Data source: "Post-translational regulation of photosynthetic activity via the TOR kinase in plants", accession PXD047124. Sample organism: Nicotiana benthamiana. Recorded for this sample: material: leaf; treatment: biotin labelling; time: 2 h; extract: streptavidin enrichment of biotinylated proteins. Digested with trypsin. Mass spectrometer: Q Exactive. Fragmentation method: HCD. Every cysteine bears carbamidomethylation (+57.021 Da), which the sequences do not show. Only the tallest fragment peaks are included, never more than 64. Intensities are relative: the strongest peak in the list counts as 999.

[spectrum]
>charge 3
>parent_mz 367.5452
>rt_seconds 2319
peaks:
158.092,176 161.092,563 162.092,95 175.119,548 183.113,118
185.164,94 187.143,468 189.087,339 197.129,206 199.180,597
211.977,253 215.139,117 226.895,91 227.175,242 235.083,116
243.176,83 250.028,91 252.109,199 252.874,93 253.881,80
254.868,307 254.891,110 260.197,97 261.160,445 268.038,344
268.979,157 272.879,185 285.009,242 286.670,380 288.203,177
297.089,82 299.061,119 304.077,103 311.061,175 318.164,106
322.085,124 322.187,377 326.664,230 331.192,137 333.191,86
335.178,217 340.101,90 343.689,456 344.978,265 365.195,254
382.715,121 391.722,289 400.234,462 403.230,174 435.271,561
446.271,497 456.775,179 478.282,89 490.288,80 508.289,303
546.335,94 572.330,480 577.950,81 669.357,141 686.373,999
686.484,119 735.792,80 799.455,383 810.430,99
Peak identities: 175.119 y1 +R, 322.187 y2 +F, 435.271 y3 +L, 572.330 y4 +H, 286.670 y4^2+, 686.373 y5 +N, 343.689 y5^2+, 799.455 y6 +L, 400.234 y6^2+, 456.775 y7^2+ +L, 189.087 b2 +ST, 158.092 y1-NH3, 335.178 y5-NH3^2+, 391.722 y6-NH3^2+, 161.092 a2, 187.143 int(TL-CO), 197.129 int(TL-H2O), 199.180 int(LL-CO), 215.139 int(TL), 227.175 int(LL), 252.109 int(NH), 261.160 int(LF), 365.195 int(LNH)
Putative peptide: STLLNHLFR
Confidence: high, 99%
Molecular formula: C50H81N15O13 | Calculated mass: 1099.6138 Da | Mass error: -0.1 ppm | Share of listed intensity explained: 59% | Cleavages seen: 7 of 8